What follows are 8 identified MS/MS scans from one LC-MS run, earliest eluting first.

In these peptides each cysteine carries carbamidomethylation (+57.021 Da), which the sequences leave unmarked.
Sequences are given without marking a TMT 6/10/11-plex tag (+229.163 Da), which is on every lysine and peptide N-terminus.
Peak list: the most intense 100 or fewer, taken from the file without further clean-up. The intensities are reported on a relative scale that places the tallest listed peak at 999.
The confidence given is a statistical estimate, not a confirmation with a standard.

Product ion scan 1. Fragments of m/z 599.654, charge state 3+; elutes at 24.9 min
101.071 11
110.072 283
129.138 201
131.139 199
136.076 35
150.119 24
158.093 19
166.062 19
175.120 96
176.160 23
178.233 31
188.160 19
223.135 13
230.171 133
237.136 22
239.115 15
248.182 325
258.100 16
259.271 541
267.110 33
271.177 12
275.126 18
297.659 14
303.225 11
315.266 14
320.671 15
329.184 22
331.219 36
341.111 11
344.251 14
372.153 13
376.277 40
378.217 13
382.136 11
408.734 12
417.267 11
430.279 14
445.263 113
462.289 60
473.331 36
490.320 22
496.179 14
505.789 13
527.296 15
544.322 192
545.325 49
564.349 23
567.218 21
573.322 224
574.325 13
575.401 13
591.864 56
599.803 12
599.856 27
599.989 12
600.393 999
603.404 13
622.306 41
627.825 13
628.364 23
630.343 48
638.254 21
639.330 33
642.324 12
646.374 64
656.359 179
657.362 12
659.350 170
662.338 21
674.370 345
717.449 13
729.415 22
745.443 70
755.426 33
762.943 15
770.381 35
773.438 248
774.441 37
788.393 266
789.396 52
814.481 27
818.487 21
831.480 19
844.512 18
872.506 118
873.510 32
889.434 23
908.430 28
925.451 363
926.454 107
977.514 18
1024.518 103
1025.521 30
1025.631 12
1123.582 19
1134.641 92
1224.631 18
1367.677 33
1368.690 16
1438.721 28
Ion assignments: 101.071 Q immonium, 110.072 H immonium, 129.138 tag reporter, 131.139 tag reporter, 158.093 y1-NH3, 175.120 y1, 230.171 intact tag, 237.136 int(VH), 239.115 int(HE-CO), 267.110 int(HE), 271.177 y2-NH3, 303.225 a1, 329.184 int(QTV), 331.219 b1, 372.153 int(DNAA), 382.136 int(HED), 417.267 a2, 430.279 y4, 445.263 b2, 496.179 int(HEDN), 527.296 y5-NH3, 544.322 y5, 545.325 y5 M+1, 573.322 b3, 574.325 b3 M+1, 642.324 y6-NH3, 646.374 a4, 656.359 b4-H2O, 657.362 b4-H2O M+1, 659.350 y6, 674.370 b4, 745.443 a5, 755.426 b5-H2O, 770.381 y7-H2O, 773.438 b5, 774.441 b5 M+1, 788.393 y7, 789.396 y7 M+1, 844.512 a6, 872.506 b6, 873.510 b6 M+1, 908.430 y8-NH3, 925.451 y8, 926.454 y8 M+1, 1024.518 y9, 1025.521 y9 M+1, 1123.582 y10, 1224.631 y11, 1367.677 b10, 1368.690 b10 M+1, 1438.721 b11
Sequence: TNQTVVHEDNAAIR (confidence 0.99)
Calculated mass: 1795.9380 Da; Intensity explained: 59%; Species: Bacillus subtilis; Order not fixed by the main ion series: A12-I13

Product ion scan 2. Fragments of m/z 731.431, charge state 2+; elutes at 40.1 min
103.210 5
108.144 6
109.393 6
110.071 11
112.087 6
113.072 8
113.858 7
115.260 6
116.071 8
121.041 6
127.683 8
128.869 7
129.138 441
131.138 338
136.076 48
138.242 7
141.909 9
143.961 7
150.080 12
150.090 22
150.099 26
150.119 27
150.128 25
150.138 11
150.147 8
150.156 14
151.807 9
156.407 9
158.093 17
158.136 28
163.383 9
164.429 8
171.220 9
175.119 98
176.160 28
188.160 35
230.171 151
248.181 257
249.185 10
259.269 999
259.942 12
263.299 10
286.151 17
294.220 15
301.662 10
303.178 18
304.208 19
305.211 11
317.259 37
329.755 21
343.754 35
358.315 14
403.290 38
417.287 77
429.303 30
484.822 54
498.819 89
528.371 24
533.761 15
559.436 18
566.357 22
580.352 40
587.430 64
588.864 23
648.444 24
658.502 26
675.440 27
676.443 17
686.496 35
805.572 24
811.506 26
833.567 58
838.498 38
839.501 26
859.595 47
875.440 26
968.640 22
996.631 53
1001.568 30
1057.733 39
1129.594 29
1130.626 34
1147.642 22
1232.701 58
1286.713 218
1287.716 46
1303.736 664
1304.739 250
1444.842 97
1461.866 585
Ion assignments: 112.087 R-NH3 immonium, 129.138 tag reporter, 131.138 tag reporter, 136.076 Y immonium, 158.093 y1-NH3, 175.119 y1, 230.171 intact tag, 286.151 y2-NH3, 303.178 y2, 498.819 b4 2+, 559.436 a1, 580.352 b5 2+, 587.430 b1, 658.502 a2, 686.496 b2, 805.572 a3, 833.567 b3, 875.440 y6, 968.640 a4, 996.631 b4, 1461.866 precursor
Sequence: KVFYYQR (confidence 0.90)
Calculated mass: 1460.8546 Da; Intensity explained: 36%; Species: Bacillus subtilis; Order not fixed by the main ion series: none

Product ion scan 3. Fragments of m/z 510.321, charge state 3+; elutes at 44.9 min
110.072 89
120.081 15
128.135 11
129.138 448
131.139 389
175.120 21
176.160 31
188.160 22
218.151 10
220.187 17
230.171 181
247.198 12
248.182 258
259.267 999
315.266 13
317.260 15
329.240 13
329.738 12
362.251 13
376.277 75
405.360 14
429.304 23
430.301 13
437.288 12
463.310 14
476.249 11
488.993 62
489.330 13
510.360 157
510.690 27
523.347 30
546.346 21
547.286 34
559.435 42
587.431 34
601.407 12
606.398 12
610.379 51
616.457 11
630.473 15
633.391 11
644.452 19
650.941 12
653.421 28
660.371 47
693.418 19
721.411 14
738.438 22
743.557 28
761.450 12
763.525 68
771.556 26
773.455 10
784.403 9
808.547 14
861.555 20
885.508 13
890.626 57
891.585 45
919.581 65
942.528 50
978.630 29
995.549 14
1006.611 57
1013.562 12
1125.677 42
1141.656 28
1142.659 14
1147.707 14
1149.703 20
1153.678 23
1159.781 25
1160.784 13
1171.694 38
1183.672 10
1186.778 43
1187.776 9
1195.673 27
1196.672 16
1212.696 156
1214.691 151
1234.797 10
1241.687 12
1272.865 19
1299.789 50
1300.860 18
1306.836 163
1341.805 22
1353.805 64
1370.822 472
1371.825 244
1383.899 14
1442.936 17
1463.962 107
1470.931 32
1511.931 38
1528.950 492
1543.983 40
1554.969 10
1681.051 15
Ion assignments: 120.081 F immonium, 128.135 tag reporter, 129.138 tag reporter, 131.139 tag reporter, 230.171 intact tag, 376.277 y1, 523.347 y2, 559.435 a1, 587.431 b1, 610.379 y3, 616.457 a2, 644.452 b2, 721.411 y4-NH3, 738.438 y4, 763.525 a3, 885.508 y5, 891.585 a4, 919.581 b4, 942.528 y6, 1006.611 b5, 1153.678 b6, 1528.950 precursor
Sequence: KGFQSFK (confidence 0.90)
Calculated mass: 1527.9382 Da; Intensity explained: 34%; Species: Bacillus subtilis; Order not fixed by the main ion series: none

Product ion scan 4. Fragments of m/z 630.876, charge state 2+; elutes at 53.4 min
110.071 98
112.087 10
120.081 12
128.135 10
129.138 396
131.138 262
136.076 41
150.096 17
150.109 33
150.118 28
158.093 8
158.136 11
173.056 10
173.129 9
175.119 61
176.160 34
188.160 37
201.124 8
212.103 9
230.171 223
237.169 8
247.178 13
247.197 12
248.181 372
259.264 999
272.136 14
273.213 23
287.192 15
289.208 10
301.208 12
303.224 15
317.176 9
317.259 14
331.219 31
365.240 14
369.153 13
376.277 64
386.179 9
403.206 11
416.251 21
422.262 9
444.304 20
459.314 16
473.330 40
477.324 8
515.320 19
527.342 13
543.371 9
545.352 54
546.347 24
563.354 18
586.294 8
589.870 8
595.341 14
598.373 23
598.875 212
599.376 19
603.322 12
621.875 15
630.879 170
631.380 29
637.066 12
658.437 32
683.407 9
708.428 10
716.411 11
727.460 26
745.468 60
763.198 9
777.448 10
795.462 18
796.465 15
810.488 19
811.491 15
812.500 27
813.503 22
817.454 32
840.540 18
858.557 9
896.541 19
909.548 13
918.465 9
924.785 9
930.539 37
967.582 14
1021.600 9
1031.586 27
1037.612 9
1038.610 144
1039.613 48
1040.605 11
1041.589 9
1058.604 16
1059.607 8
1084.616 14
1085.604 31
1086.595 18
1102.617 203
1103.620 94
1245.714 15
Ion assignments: 112.087 R-NH3 immonium, 128.135 tag reporter, 129.138 tag reporter, 131.138 tag reporter, 158.093 y1-NH3, 175.119 y1, 230.171 intact tag, 272.136 y2-NH3, 303.224 a1, 331.219 b1, 386.179 y3-NH3, 403.206 y3, 444.304 b2, 527.342 b3-H2O, 545.352 b3, 586.294 y5-NH3, 603.322 y5, 621.875 precursor-H2O 2+, 630.879 precursor 2+, 631.380 precursor 2+ M+1, 658.437 b4, 716.411 y6, 727.460 b5-H2O, 745.468 b5, 817.454 y7, 840.540 b6-H2O, 858.557 b6, 930.539 y8
Sequence: TLTLSLNNR (confidence 0.90)
Calculated mass: 1259.7400 Da; Intensity explained: 33%; Species: Bacillus subtilis; Order not fixed by the main ion series: none

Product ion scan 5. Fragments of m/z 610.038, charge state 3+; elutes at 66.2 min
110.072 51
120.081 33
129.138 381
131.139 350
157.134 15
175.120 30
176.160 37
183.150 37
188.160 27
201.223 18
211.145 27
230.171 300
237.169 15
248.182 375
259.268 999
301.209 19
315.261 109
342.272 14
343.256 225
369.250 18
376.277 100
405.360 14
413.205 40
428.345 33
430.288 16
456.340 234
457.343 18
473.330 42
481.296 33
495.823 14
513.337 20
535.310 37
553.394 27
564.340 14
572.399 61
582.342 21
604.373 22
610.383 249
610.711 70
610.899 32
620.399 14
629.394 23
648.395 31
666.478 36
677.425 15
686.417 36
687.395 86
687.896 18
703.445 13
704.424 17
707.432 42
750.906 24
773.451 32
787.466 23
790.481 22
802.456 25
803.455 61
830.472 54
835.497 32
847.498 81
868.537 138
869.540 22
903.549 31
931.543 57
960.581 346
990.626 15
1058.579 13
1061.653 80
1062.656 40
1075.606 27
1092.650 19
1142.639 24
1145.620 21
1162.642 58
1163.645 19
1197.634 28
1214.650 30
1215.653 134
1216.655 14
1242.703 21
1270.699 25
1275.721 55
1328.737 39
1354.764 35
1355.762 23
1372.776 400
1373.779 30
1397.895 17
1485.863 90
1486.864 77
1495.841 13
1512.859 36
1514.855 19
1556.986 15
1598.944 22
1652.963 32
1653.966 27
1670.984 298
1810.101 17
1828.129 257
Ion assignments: 129.138 tag reporter, 131.139 tag reporter, 175.120 y1, 230.171 intact tag, 315.261 a1, 343.256 b1, 413.205 int(PLSD), 428.345 a2, 456.340 b2, 457.343 b2 M+1, 553.394 b3, 629.394 y4-NH3, 666.478 b4, 686.417 y5-NH3, 703.445 y5, 773.451 y6-NH3, 790.481 y6, 830.472 y7-NH3, 847.498 y7, 868.537 b6, 869.540 b6 M+1, 960.581 y8, 1058.579 y9-NH3, 1075.606 y9, 1145.620 y10-NH3, 1162.642 y10, 1163.645 y10 M+1, 1275.721 y11, 1354.764 y12-H2O, 1355.762 y12-H2O M+1, 1372.776 y12, 1373.779 y12 M+1, 1485.863 y13, 1486.864 y13 M+1
Sequence: LLPLSDLGSGGGKR (confidence 0.99)
Calculated mass: 1827.0984 Da; Intensity explained: 45%; Species: Bacillus subtilis; Order not fixed by the main ion series: G10-K13

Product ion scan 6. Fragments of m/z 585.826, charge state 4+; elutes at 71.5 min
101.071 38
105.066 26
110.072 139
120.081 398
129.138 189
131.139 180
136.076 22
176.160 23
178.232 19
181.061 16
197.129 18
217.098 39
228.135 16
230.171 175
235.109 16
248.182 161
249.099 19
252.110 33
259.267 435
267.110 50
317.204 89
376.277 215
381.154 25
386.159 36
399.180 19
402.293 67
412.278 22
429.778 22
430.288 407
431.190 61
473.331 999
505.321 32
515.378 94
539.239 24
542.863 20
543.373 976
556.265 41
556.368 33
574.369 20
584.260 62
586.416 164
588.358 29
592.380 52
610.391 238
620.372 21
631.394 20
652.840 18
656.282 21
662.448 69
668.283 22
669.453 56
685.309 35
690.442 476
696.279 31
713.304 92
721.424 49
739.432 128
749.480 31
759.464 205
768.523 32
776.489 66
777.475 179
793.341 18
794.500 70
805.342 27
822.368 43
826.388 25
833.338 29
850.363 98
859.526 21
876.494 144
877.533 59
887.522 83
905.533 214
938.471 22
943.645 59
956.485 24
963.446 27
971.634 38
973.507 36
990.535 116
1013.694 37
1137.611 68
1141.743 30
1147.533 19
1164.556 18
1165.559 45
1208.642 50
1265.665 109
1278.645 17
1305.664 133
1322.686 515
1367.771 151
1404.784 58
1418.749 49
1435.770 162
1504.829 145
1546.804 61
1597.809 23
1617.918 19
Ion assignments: 101.071 Q immonium, 110.072 H immonium, 120.081 F immonium, 129.138 tag reporter, 131.139 tag reporter, 217.098 int(FS-H2O), 228.135 int(LGG), 230.171 intact tag, 235.109 int(FS), 249.099 int(HE-H2O), 252.110 int(NH), 267.110 int(HE), 317.204 b1, 376.277 y1, 381.154 int(NHE), 399.180 int(FNH), 402.293 a2, 412.278 b2-H2O, 430.288 b2, 473.331 y2, 515.378 a3, 543.373 b3, 592.380 y3-H2O, 610.391 y3, 652.840 y10-H2O 2+, 662.448 a4, 690.442 b4, 721.424 y4-H2O, 739.432 y4, 749.480 a5, 759.464 b5-H2O, 777.475 b5, 876.494 y5, 877.533 a6, 887.522 b6-H2O, 905.533 b6, 973.507 y6-NH3, 990.535 y6, 1137.611 y7, 1208.642 y8, 1265.665 y9, 1305.664 y10-NH3, 1322.686 y10, 1418.749 y11-NH3, 1435.770 y11, 1546.804 y12-NH3
Sequence: SLLFSQLGGAFNHEHPK (confidence 0.99)
Calculated mass: 2339.2792 Da; Intensity explained: 73%; Species: Bacillus subtilis; Order not fixed by the main ion series: none

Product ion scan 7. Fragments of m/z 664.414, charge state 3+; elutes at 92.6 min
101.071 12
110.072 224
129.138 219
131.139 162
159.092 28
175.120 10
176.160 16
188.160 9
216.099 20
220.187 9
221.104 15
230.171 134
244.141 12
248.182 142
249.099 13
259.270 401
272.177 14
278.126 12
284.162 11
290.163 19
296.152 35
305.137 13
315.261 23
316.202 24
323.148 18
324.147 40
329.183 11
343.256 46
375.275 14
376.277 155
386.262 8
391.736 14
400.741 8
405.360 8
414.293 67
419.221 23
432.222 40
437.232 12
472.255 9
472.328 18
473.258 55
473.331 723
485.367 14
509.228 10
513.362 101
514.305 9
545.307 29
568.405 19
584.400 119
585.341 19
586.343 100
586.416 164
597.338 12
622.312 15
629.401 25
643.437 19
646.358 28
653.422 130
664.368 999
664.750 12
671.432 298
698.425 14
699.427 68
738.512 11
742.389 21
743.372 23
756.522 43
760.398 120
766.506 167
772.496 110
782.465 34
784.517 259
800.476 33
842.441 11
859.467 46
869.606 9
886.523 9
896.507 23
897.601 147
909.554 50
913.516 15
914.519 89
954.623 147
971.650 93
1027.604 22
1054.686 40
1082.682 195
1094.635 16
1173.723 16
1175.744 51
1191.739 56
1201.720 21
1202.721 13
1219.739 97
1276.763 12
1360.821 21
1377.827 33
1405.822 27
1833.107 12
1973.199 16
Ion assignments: 101.071 Q immonium, 110.072 H immonium, 129.138 tag reporter, 131.139 tag reporter, 159.092 W immonium, 230.171 intact tag, 296.152 int(HW-CO), 315.261 a1, 323.148 int(GQH), 324.147 int(HW), 329.183 int(AVAS), 343.256 b1, 376.277 y1, 414.293 b2, 437.232 int(HWL), 473.331 y2, 485.367 a3, 509.228 int(GQHW), 513.362 b3, 568.405 y3-H2O, 584.400 b4, 586.416 y3, 643.437 a5, 653.422 b5-H2O, 671.432 b5, 756.522 a6, 766.506 b6-H2O, 772.496 y4, 784.517 b6, 869.606 a7, 897.601 b7, 909.554 y5, 954.623 b8, 1054.686 a9, 1082.682 b9, 1094.635 y7, 1191.739 a10, 1201.720 b10-H2O, 1202.721 b10-H2O M+1, 1219.739 b10, 1377.827 a11, 1405.822 b11
Sequence: LAVASIIGQHWLPK (confidence 0.99)
Calculated mass: 1990.2133 Da; Intensity explained: 59%; Species: Bacillus subtilis; Order not fixed by the main ion series: none

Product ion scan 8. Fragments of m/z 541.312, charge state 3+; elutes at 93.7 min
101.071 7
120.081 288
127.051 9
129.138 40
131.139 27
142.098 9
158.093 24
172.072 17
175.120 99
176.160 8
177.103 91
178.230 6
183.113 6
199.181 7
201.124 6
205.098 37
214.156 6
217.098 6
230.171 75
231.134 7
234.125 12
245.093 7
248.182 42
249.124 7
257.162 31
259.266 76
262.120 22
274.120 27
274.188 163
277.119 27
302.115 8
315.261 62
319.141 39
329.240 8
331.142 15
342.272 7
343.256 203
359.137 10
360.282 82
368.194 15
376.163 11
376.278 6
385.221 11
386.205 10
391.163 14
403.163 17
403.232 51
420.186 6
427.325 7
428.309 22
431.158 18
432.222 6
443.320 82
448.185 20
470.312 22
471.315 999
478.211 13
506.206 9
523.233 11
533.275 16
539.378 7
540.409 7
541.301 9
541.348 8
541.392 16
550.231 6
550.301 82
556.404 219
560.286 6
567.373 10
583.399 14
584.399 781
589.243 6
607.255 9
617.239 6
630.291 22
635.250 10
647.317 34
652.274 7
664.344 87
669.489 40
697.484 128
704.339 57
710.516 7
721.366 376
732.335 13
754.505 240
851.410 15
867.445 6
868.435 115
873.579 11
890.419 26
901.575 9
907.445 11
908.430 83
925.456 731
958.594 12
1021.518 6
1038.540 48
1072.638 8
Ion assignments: 101.071 Q immonium, 120.081 F immonium, 129.138 tag reporter, 131.139 tag reporter, 158.093 y1-NH3, 172.072 int(GN), 175.120 y1, 177.103 int(GF-CO), 205.098 int(GF), 230.171 intact tag, 234.125 int(NF-CO), 249.124 int(FE-CO), 257.162 y2-NH3, 262.120 int(NF), 274.188 y2, 277.119 int(FE), 315.261 a1, 319.141 int(FGN), 343.256 b1, 376.163 int(GFGN), 385.221 y3-H2O, 386.205 y3-NH3, 391.163 int(NFE), 403.232 y3, 443.320 a2, 448.185 int(GNFE), 471.315 b2, 533.275 y4-NH3, 550.301 y4, 556.404 a3, 567.373 b3-NH3, 584.399 b3, 647.317 y5-NH3, 664.344 y5, 669.489 a4, 697.484 b4, 704.339 y6-NH3, 721.366 y6, 754.505 b5, 851.410 y7-NH3, 868.435 y7, 873.579 a6, 901.575 b6, 907.445 y8-H2O, 908.430 y8-NH3, 925.456 y8, 958.594 b7, 1021.518 y9-NH3, 1038.540 y9, 1072.638 b8
Sequence: IQLIGFGNFEVR (confidence 0.99)
Calculated mass: 1620.9191 Da; Intensity explained: 89%; Species: Bacillus subtilis; Order not fixed by the main ion series: none

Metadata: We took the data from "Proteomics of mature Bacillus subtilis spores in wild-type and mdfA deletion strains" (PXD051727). Sample: Bacillus subtilis PY79. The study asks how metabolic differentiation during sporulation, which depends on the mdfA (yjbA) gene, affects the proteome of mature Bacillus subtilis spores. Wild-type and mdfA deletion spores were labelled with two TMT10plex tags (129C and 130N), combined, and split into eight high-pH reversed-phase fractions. Recorded for this sample: strain: PY79; material: mature spores; extract: high pH reversed-phase peptide fraction; fraction: 8. The digesting enzyme was trypsin. Measurements were performed with Orbitrap Fusion as the instrument.